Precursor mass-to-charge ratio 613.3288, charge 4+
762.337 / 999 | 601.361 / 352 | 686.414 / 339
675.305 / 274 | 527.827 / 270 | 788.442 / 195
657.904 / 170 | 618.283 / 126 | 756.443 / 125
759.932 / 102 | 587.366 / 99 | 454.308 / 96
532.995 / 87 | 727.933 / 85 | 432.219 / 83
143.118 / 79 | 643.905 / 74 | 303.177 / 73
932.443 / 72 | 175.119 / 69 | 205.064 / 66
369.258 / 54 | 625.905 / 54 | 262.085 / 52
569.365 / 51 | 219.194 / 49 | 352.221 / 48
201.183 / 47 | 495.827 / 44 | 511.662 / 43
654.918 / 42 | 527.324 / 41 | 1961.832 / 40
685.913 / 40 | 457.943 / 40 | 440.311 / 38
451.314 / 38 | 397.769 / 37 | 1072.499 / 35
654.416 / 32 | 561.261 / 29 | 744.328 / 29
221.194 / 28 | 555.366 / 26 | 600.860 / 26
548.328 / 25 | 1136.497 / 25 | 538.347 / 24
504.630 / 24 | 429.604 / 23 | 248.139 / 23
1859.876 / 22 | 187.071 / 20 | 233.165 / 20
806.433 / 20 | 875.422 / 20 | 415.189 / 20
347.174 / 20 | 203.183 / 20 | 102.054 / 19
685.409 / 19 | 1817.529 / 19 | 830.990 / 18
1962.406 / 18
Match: [iTRAQ8plex]-K[iTRAQ8plex]GIM[Oxidation]FIGM[Oxidation]GISGGEEGAR
Estimated confidence: 0.99
Formula: C91[13C]14H176N28[15N]2O32S2 | Bonds covered: 16 of 17 | Observed mass: 2449.286 Da | Residues the ladder does not order: G16-A17
Ion assignments: immonium E at 102.05 | y1 at 175.12 | int GE at 187.07 | int GM[Oxidation] at 205.06 | int GM[Oxidation]G at 262.09 | y3 at 303.18 | b1++ at 369.26 | b2++ at 397.77 | y4-NH3 at 415.19 | y4 at 432.22 | b3++ at 454.31 | b4++ at 527.83 | y5 at 561.26 | b5++ at 601.36 | y6 at 618.28 | b6++ at 657.90 | y7 at 675.31 | b7++ at 686.41 | y8-H2O at 744.33 | b8++ at 759.93 | y8 at 762.34 | b9++ at 788.44 | y9 at 875.42 | y10 at 932.44 | y12-CH4SO at 1072.50 | y12 at 1136.50

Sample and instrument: The biological source of the sample is Phaeodactylum tricornutum. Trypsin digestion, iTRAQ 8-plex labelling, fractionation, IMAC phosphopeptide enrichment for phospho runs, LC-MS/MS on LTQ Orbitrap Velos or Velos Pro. The sample: material: cells; fraction: fraction 1. MS used: LTQ Orbitrap Velos.